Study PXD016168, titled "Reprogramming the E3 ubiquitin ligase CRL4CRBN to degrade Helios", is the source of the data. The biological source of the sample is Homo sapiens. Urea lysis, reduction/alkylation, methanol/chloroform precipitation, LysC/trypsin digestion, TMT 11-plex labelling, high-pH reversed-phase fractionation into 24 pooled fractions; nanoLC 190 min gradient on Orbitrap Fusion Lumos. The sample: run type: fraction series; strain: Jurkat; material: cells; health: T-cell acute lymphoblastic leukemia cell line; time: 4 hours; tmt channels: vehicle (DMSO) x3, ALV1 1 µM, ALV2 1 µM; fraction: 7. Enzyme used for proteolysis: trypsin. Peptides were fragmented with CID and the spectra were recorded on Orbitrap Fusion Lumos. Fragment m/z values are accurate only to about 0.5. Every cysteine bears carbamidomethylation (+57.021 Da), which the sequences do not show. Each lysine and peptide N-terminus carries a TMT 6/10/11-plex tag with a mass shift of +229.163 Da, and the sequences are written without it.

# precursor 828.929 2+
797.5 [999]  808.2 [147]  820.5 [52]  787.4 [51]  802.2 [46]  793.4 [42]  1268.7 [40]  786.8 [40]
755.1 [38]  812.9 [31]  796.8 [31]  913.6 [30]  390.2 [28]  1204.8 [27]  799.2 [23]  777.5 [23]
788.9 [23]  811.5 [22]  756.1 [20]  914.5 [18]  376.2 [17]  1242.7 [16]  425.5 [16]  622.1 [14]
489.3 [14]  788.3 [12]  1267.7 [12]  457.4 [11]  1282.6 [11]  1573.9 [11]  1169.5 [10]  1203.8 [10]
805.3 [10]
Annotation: 376.2 -> y1 +K; 489.3 -> y2 +I; 390.2 -> b1 +C; 805.3 -> b5; 787.4 -> b5-18; 777.5 -> a5
Potential peptides:
  CPNGM(ox)FSEIK	90%
Mods: oxidation on M5 | Chemical formula: C66[13C]8H119N15[15N]2O21S2 | Matched intensity: 8% | Backbone bonds with an ion: 4 of 9 | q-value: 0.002 | Protein: DNA ligase 3 (LIG3, P49916) | Protein positions: 499-508 | Taxon: Homo sapiens | Precursor neutral mass: 1655.843 Da